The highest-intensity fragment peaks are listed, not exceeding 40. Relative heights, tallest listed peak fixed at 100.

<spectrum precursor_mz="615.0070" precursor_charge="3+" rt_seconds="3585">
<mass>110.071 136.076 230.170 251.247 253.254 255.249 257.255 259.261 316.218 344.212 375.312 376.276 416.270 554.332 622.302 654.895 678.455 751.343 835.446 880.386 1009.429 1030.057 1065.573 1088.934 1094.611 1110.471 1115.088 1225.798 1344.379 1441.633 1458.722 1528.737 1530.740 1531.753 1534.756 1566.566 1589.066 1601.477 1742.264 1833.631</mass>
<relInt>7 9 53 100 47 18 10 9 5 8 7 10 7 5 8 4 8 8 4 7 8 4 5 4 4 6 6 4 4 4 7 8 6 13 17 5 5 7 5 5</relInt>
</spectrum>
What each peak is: 376.276 [y1]; 344.212 [b1]; 622.302 [b3]; 751.343 [b4]; 880.386 [b5]; 1009.429 [b6]; 1110.471 [b7]; 316.218 [a1]; 136.076 [immonium Y]; 230.170 [cleaved tag]
Best match: (tmt)-NYDEEETK(tmt)K(tmt)
Assignment confidence: probable
Calculated mass: 1841.9979 Da
Precursor mass error: +0.7 ppm
Explained intensity: 27%
Bond coverage: 7 of 8
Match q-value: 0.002
Measured neutral mass: 1841.999 Da
Order taken from the database: Y2-D3

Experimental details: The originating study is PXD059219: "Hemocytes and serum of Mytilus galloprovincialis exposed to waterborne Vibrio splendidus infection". Sample from Mytilus galloprovincialis. Recorded for this sample: run type: fraction series; material: hemocytes; tmt mix: 5 control and 5 Vibrio splendidus infected pools; fraction: high pH fraction 3. Proteolytic enzyme: trypsin. The instrument was LTQ Orbitrap Elite.